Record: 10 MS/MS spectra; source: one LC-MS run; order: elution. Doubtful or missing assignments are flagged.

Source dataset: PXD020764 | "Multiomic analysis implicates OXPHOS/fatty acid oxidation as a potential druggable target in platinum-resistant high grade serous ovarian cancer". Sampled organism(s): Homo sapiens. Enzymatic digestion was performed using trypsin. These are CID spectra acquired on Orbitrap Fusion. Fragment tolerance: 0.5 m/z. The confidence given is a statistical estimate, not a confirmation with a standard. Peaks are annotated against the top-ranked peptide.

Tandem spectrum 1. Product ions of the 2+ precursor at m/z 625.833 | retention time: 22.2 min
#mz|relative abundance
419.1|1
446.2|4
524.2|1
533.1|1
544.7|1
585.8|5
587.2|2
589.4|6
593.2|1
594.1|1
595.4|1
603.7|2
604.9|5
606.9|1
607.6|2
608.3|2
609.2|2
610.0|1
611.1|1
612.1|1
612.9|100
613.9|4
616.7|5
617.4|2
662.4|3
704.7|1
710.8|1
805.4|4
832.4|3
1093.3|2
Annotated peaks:
* 589.4 = y4
* 805.4 = y6
* 446.2 = b2
* 662.4 = b4
* 832.4 = b5
* 616.7 = precursor-H2O^2
Possible peptides:
#1 [+229.1629]-TDSEK[+42.0106]PFR (prob. 0.90)
Elemental formula: C52[13C]4H88N13[15N]O18
Calculated monoisotopic mass: 1249.6506 Da
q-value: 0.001
Order taken from the database: T1-D2, S3-E4, P6-R8

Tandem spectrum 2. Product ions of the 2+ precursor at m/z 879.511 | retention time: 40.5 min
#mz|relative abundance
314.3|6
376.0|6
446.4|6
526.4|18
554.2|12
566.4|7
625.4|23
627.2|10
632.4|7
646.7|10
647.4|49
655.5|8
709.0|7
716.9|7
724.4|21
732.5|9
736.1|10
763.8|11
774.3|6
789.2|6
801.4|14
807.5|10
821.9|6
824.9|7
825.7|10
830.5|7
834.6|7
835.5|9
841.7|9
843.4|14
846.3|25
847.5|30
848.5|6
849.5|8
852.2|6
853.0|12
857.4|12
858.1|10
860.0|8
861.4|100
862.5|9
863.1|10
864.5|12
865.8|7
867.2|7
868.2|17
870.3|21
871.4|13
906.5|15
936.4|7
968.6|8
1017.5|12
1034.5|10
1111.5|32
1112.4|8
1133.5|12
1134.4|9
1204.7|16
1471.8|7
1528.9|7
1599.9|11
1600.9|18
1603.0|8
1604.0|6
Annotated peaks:
* 647.4 = y3
* 906.5 = y6
* 1034.5 = y7
* 1133.5 = y8
* 1204.7 = y9
* 1471.8 = y12
* 554.2 = b4
* 625.4 = b5
* 724.4 = b6
* 1111.5 = b10
* 801.4 = y5-H2O
* 1017.5 = y7-NH3
* 834.6 = b7-H2O
* 835.5 = b7-NH3
* 526.4 = a4
* 968.6 = a9
* 870.3 = precursor-H2O^2
* 1112.4 = b10 M+1
* 1134.4 = y8 M+1
Possible peptides:
#1 [+229.1629]-GPGLAVQSGDK[+42.0106]TK[+229.1629] (prob. 0.99)
Elemental formula: C71[13C]8H134N18[15N]2O24
Calculated monoisotopic mass: 1757.0089 Da
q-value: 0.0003
Order taken from the database: P2-L4, S8-D10, K11-K13

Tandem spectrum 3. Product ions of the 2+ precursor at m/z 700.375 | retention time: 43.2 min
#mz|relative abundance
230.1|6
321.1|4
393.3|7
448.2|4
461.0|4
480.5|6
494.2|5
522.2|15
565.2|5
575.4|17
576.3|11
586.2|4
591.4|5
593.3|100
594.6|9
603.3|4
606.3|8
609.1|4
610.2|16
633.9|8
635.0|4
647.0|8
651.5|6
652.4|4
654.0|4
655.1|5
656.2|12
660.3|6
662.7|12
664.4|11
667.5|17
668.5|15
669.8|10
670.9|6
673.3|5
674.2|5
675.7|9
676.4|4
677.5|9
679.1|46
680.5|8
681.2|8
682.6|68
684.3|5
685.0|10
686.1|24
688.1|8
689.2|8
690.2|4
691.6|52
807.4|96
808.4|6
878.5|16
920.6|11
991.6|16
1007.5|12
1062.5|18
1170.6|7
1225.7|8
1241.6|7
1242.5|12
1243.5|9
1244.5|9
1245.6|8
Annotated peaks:
* 593.3 = y5
* 878.5 = y7
* 1007.5 = y8
* 393.3 = b1
* 522.2 = b2
* 807.4 = b4
* 920.6 = b5
* 991.6 = b6
* 1062.5 = b7
* 1225.7 = b8
* 321.1 = y2-NH3
* 494.2 = a2
* 664.4 = a3
* 691.6 = precursor-H2O^2
* 808.4 = b4 M+1
Possible peptides:
#1 [+229.1629]-YEK[+42.0106]DIAAYR (prob. 0.99)
Elemental formula: C61[13C]4H99N14[15N]O19
Calculated monoisotopic mass: 1398.7346 Da
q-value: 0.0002
Order taken from the database: K3-D4

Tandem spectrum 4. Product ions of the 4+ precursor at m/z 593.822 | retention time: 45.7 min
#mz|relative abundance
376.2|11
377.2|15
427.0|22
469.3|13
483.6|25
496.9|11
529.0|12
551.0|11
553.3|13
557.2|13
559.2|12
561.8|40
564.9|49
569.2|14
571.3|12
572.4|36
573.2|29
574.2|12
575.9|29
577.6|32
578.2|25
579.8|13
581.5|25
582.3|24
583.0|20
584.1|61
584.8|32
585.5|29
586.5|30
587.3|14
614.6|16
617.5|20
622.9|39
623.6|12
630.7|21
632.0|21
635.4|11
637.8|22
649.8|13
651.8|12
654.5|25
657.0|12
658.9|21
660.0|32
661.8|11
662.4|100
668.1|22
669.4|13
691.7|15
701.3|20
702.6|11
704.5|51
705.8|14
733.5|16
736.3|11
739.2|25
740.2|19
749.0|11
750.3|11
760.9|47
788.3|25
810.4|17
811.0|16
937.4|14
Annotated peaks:
* 788.3 = y6
* 622.9 = y10^2
* 704.5 = y11^2
* 760.9 = y12^2
* 810.4 = y13^2
* 654.5 = b4
* 564.9 = b8^2
Possible peptides:
#1 [+229.1629]-RNPGVVIYVNSRPC[+57.0215]C[+57.0215]VPR (prob. 0.99)
Elemental formula: C99[13C]4H171N32[15N]O27S2
Calculated monoisotopic mass: 2371.2568 Da
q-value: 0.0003
Order taken from the database: R1-G4, V9-R12, P13-R18

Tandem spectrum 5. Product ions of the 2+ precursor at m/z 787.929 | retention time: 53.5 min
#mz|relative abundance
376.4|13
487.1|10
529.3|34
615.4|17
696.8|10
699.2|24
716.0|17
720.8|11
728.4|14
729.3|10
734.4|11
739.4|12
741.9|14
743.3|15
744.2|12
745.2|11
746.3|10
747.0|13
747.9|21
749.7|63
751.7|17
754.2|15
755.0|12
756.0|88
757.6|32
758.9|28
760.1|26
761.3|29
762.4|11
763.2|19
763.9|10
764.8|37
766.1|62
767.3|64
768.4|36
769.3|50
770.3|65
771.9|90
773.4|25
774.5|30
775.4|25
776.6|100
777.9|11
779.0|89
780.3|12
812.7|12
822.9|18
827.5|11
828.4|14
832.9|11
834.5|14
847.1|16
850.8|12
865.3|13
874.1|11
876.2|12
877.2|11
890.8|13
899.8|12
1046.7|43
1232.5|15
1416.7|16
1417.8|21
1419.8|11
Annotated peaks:
* 876.2 = y7
* 1046.7 = y8
* 1232.5 = y10
* 529.3 = b3
* 699.2 = b4
* 779.0 = precursor-H2O^2
Possible peptides:
#1 [+229.1629]-LADK[+42.0106]VNSSWQR (prob. 0.45)
#2 none of these (prob. 0.55)

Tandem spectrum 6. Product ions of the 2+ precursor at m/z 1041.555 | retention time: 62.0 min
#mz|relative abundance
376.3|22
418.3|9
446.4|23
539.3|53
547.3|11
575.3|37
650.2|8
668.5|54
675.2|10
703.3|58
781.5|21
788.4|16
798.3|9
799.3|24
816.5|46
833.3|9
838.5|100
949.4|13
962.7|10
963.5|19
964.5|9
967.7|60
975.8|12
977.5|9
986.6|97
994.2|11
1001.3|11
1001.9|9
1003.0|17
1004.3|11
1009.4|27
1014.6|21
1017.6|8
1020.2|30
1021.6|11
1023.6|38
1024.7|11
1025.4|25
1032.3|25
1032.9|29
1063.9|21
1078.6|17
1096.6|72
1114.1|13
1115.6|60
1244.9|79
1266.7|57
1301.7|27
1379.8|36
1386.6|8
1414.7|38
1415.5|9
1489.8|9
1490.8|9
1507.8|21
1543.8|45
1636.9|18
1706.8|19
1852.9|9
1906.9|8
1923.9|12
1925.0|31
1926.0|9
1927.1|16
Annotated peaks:
* 376.3 = y1
* 539.3 = y2
* 668.5 = y3
* 781.5 = y4
* 838.5 = y5
* 967.7 = y6
* 1096.6 = y7
* 1266.7 = y8
* 1379.8 = y9
* 1507.8 = y10
* 1636.9 = y11
* 446.4 = b2
* 575.3 = b3
* 703.3 = b4
* 816.5 = b5
* 986.6 = b6
* 1115.6 = b7
* 1301.7 = b9
* 1414.7 = b10
* 1543.8 = b11
* 1706.8 = b12
* 650.2 = y3-H2O
* 1078.6 = y7-H2O
* 1489.8 = y10-H2O
* 1490.8 = y10-NH3
* 418.3 = a2
* 547.3 = a3
* 788.4 = a5
* 1032.9 = precursor-H2O^2
* 1415.5 = b10 M+1
Possible peptides:
#1 [+229.1629]-SEEQLK[+42.0106]EEGIEYK[+229.1629] (prob. 0.99)
Elemental formula: C86[13C]8H150N18[15N]2O32
Calculated monoisotopic mass: 2081.0934 Da
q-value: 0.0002
Order taken from the database: S1-E2

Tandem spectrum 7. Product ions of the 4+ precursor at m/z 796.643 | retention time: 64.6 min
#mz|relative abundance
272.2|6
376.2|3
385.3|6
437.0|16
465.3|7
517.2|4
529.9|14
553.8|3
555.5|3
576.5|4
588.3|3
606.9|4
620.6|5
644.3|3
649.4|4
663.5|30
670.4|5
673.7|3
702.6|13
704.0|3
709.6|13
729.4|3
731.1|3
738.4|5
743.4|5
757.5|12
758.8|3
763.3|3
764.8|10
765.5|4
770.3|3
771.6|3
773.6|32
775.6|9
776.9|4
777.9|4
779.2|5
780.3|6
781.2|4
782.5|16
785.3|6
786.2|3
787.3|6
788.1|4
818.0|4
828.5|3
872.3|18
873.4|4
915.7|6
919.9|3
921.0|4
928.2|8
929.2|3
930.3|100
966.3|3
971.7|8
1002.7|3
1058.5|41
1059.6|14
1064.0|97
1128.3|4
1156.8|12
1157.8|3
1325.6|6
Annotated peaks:
* 272.2 = y2
* 385.3 = y3
* 555.5 = y4
* 670.4 = y5
* 757.5 = y6
* 828.5 = y7
* 915.7 = y8
* 702.6 = y13^2
* 930.3 = y18^2
* 1064.0 = y21^2
* 709.6 = y21^3
* 1128.3 = y22^2
* 1156.8 = y23^2
* 517.2 = b3
* 588.3 = b4
* 773.6 = b6
* 437.0 = b7^2
* 1058.5 = b9
* 663.5 = b12^2
* 529.9 = b9^2 or y15-NH3^3
* 872.3 = b7 or y17-H2O^2
* 1059.6 = b9 M+1
Possible peptides:
#1 [+229.1629]-GTEAGQVGEPGIPTGEAGPSC[+57.0215]SSASDK[+42.0106]LPR (prob. 0.99)
Elemental formula: C129[13C]4H216N37[15N]O50S
Calculated monoisotopic mass: 3182.5353 Da
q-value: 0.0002
Order taken from the database: G1-E3, G5-Q6, P10-I12, P13-A17, G18-S22, P29-R30

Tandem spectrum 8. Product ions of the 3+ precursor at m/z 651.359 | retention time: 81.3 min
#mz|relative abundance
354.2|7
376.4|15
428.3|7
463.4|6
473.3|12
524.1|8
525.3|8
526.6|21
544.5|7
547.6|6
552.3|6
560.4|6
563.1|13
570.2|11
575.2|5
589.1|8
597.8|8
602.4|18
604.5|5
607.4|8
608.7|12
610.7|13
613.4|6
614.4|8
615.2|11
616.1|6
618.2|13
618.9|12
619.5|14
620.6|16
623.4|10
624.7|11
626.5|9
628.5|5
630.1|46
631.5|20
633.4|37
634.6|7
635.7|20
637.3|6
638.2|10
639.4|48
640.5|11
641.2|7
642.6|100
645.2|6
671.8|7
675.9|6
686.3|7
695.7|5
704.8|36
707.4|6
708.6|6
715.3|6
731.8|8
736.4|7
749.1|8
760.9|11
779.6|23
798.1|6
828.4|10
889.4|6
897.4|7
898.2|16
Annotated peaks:
* 428.3 = y3
* 575.2 = y4
* 623.4 = y9^2
* 798.1 = y12^2
* 570.2 = b3
* 707.4 = b4
* 463.4 = b6^2
* 552.3 = b3-H2O
Possible peptides:
#1 [+229.1629]-QLVHFAWEHFRPR (prob. 0.90)
Elemental formula: C90[13C]4H135N26[15N]O19
Calculated monoisotopic mass: 1951.0532 Da
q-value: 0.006
Order taken from the database: L2-V3, F5-A6, W7-H9, R11-R13

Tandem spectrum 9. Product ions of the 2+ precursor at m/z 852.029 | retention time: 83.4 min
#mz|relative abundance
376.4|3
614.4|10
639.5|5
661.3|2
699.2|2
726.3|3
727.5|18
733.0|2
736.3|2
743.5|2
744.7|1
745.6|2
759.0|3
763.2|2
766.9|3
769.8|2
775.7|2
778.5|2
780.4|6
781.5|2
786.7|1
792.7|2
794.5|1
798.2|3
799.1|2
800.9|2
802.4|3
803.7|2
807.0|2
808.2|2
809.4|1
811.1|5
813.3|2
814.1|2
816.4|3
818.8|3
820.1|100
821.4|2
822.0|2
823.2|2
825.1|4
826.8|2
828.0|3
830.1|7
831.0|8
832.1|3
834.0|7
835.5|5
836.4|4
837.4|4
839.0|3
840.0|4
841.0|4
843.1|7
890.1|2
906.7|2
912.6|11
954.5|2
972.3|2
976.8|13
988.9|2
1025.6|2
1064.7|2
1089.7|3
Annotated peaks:
* 376.4 = y1
* 976.8 = y7
* 1089.7 = y8
* 614.4 = b3
* 727.5 = b4
* 1025.6 = b7-NH3
Possible peptides:
#1 [+229.1629]-TLK[+42.0106]IPAM[+15.9949]TIAK[+229.1629] (prob. 0.90)
Elemental formula: C72[13C]8H141N15[15N]2O20S
Calculated monoisotopic mass: 1702.0469 Da
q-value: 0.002
Order taken from the database: T1-K3, P5-A10

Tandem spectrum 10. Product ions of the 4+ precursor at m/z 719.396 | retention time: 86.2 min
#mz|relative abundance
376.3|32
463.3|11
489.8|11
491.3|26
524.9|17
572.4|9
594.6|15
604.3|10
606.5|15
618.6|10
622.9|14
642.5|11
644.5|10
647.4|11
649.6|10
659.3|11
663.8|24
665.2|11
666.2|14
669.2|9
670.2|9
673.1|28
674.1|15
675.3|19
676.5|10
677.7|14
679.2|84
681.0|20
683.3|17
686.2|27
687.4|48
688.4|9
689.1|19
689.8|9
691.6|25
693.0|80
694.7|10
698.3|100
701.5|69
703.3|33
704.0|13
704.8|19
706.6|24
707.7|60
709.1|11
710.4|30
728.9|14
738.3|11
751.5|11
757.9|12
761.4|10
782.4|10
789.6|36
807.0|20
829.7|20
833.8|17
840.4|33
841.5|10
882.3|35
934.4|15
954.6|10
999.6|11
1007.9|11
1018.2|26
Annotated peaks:
* 376.3 = y1
* 491.3 = y2
* 604.3 = y3
* 1018.2 = y18^2
* 679.2 = y18^3
* 644.5 = b4
* 840.4 = b6
* 689.1 = b12^2
* 841.5 = b6 M+1
Possible peptides:
#1 [+229.1629]-SVIDPVPAPVGDSHVDGAAK[+42.0106]SLDK[+229.1629] (prob. 0.90)
Elemental formula: C121[13C]8H210N30[15N]2O41
Calculated monoisotopic mass: 2873.5540 Da
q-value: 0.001
Order taken from the database: S1-D4, P5-V6, P7-D12, S13-S21